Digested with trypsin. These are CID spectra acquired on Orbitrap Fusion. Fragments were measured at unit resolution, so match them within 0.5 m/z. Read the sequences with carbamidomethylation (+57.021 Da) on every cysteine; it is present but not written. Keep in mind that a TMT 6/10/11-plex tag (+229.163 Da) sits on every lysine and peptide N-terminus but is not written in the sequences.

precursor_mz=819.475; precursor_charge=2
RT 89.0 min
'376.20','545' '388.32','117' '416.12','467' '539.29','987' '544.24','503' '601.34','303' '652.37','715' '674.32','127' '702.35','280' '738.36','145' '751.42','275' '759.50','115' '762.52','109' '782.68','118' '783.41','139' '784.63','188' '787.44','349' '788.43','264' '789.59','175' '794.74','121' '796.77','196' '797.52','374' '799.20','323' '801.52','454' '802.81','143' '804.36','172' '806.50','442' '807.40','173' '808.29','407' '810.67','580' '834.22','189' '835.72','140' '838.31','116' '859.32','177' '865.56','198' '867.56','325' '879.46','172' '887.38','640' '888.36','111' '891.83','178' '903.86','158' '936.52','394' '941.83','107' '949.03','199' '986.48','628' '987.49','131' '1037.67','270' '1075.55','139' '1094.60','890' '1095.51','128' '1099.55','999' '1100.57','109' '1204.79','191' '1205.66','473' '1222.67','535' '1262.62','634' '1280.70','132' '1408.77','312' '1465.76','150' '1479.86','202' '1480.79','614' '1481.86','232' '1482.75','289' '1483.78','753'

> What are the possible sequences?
{"WQGTGQVIYK": "high"}

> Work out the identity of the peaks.
376.20: y1
388.32: a1
416.12: b1
539.29: y2
544.24: b2
601.34: b3
652.37: y3
674.32: a4
702.35: b4
751.42: y4
810.67: parent-H2O(2+)
879.46: y5
887.38: b6
888.36: b6 M+1
936.52: y6
986.48: b7
987.49: b7 M+1
1037.67: y7
1094.60: y8
1095.51: y8 M+1
1099.55: b8
1100.57: b8 M+1
1222.67: y9
1262.62: b9

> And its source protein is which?
Olfactomedin-like protein 1 (OLFML1, Q6UWY5), residues 213 to 222.

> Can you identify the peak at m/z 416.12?
You are looking at b1 at m/z 416.12, which corresponds to the first residue (W), charge 1+.

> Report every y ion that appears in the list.
y1, y2, y3, y4, y5, y6, y7, y8 and y9.

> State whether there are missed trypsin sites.
No missed sites.